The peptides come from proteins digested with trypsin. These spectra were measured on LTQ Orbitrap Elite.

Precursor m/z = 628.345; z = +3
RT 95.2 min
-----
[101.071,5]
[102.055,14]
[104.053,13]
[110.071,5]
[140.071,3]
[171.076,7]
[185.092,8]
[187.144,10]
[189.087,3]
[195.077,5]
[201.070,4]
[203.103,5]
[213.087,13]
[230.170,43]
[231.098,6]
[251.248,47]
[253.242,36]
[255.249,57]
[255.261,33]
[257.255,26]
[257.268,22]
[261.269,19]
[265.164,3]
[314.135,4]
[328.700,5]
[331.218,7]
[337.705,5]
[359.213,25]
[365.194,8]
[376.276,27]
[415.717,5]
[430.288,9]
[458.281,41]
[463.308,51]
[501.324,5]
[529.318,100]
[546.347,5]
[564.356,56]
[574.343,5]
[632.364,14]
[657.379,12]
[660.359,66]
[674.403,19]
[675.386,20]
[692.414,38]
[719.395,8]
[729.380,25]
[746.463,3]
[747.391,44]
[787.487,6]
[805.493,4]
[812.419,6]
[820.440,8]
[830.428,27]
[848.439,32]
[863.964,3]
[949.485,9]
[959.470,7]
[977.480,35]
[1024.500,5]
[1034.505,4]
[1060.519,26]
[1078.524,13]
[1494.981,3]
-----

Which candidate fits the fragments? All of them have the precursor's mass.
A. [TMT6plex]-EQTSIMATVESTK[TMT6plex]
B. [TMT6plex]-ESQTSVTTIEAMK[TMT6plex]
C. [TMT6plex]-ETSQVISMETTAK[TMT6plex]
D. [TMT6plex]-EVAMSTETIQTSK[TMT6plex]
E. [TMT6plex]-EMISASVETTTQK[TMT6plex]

[TMT6plex]-EVAMSTETIQTSK[TMT6plex], listed as D.

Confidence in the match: secure
Interpreted peaks:
- 376.276: y1
- 463.308: y2
- 564.356: y3
- 692.414: y4
- 805.493: y5
- 359.213: b1
- 458.281: b2
- 529.318: b3
- 660.359: b4
- 747.391: b5
- 848.439: b6
- 977.480: b7
- 1078.524: b8
- 546.347: y3-H2O
- 674.403: y4-H2O
- 675.386: y4-NH3
- 337.705: y4-H2O++
- 787.487: y5-H2O
- 729.380: b5-H2O
- 830.428: b6-H2O
- 959.470: b7-H2O
- 1060.519: b8-H2O
- 331.218: a1
- 430.288: a2
- 501.324: a3
- 632.364: a4
- 719.395: a5
- 820.440: a6
- 949.485: a7
- 171.076: int ST-H2O
- 189.087: int ST
- 203.103: int TE-CO
- 213.087: int TE-H2O
- 231.098: int TE
- 101.071: Imm-Q
- 102.055: Imm-E
- 104.053: Imm-M
- 230.170: intact tag